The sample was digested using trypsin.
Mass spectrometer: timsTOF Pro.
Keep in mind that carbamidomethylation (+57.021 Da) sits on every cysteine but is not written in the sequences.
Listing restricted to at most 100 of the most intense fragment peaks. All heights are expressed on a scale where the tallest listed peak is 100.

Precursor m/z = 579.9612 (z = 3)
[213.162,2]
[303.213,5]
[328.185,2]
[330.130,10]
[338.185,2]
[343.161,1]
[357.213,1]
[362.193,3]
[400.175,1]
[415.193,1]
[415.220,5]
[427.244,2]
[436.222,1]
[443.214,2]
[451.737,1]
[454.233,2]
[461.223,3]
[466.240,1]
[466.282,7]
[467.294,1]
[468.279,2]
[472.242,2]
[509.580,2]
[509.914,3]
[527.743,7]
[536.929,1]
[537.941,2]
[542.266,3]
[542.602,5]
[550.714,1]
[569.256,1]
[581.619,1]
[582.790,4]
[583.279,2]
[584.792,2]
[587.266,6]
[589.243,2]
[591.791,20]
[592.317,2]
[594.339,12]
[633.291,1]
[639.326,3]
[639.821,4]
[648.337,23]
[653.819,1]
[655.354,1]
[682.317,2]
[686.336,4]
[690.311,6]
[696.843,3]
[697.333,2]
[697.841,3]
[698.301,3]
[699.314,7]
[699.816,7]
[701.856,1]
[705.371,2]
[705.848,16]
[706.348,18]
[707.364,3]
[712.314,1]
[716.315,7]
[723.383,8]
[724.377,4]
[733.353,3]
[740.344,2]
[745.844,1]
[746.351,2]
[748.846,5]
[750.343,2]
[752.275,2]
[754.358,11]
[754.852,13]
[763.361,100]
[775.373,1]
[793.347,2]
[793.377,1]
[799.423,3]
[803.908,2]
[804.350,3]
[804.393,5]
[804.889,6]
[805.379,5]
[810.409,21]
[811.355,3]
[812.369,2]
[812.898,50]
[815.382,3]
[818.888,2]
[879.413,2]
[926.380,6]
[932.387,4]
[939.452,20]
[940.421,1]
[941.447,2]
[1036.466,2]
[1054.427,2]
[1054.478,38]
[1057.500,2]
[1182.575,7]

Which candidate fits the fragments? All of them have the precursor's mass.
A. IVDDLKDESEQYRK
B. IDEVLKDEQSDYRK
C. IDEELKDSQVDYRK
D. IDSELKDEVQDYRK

Pick A, IVDDLKDESEQYRK. How many b and y ions does each candidate match? 19 for A, 4 for B, 3 for C and 3 for D.

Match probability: 99%
Assigned peaks:
y12++ 763.361
y13++ 812.898
y8 1054.478
y10++ 648.337
y6 810.409
y9++ 591.791
y7 939.452
y5-NH3 706.348
y11++ 705.848
y12-NH3++ 754.852
y4 594.339
y12-H2O++ 754.358
internal VDD 330.130
y5 723.383
y9 1182.575
y8++ 527.743
y3 466.282
y13-NH3++ isotope 804.889
y13-NH3++ 804.393
a4 415.220
y2 303.213
y13+++ isotope 542.602
y10-NH3++ 639.821
y9-H2O++ 582.790
y13+++ 542.266
y7-H2O++ 461.223
y11-H2O++ 696.843
b7 799.423
y5++ 362.193
y10-H2O++ 639.326
y9-NH3++ 583.279
b2 213.162
y11-NH3++ 697.333
internal DDLK 472.242
y8-H2O 1036.466
y5-H2O 705.371
b4 443.214
b3 328.185
y6-NH3 793.377
internal DLK 357.213